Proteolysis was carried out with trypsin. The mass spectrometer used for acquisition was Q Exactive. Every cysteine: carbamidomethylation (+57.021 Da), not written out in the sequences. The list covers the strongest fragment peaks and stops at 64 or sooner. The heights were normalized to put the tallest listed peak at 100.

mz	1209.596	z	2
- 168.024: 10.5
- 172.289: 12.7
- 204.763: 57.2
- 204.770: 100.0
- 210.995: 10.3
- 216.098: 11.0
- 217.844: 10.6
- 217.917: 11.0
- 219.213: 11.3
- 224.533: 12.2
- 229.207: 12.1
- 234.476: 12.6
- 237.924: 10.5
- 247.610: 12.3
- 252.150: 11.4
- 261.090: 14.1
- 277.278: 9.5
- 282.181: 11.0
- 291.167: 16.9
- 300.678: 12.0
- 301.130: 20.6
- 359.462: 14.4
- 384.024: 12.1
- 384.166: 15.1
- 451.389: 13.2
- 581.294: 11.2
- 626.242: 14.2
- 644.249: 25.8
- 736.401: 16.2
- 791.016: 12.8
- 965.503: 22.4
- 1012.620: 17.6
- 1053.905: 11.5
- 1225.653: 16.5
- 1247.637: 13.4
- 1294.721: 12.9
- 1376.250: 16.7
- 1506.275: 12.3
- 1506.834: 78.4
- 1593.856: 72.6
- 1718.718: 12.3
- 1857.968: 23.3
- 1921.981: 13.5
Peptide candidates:
#1 EMWNTYSPIALFASAQNFVTK 0.90
Modifications: none
Calculated mass: 2417.1726 Da
Bond coverage: 7 of 20
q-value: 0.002
Neutral mass: 2417.177 Da
Interpreted peaks: 261.090 = b2+, 282.181 = PIA internal, 644.249 = b5-H2O+, 736.401 = y6+, 965.503 = y9+, 1225.653 = y11+, 1506.834 = y14+, 1593.856 = y15+, 1857.968 = y17+